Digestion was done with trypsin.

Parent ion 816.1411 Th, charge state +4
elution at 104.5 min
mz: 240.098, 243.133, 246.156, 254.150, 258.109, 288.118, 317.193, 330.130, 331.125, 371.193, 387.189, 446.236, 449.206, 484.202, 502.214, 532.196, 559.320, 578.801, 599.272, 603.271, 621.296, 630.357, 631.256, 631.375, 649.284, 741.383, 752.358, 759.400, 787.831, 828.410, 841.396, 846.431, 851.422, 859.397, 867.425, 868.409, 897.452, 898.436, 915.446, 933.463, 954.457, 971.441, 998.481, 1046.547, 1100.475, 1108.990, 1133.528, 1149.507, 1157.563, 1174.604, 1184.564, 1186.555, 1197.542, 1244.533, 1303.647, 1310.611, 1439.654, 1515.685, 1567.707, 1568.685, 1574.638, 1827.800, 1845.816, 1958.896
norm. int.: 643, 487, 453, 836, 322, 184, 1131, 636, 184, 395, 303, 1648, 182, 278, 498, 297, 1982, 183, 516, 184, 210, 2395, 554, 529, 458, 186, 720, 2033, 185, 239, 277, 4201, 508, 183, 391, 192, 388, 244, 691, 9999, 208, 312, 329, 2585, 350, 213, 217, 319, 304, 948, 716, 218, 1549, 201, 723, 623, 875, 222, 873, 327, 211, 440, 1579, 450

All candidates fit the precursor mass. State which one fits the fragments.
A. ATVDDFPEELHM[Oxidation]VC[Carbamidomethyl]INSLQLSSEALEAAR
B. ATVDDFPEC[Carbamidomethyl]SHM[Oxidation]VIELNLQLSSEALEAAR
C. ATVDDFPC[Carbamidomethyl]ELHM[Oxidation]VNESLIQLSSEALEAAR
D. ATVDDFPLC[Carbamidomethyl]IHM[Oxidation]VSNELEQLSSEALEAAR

Option D. Matching b and y ions: 13 for A, 13 for B, 13 for C and 17 for D.

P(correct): 0.99
Peak identities: 240.098 = internal EQ-H2O, 243.133 = internal EL, 246.156 = y2, 254.150 = b3-H2O, 258.109 = internal EQ, 288.118 = internal SEA, 317.193 = y3, 330.130 = internal VDD, 331.125 = internal SNE, 371.193 = internal LEQ, 387.189 = b4, 446.236 = y4, 484.202 = b5-H2O, 502.214 = b5, 559.320 = y5, 578.801 = y11-H2O^2, 630.357 = y6, 649.284 = b6, 741.383 = y7-H2O, 759.400 = y7, 846.431 = y8, 915.446 = y9-H2O, 933.463 = y9, 971.441 = b17-NH3^2, 1046.547 = y10, 1174.604 = y11, 1303.647 = y12, 1515.685 = b13, 1827.800 = b16-H2O, 1845.816 = b16, 1958.896 = b17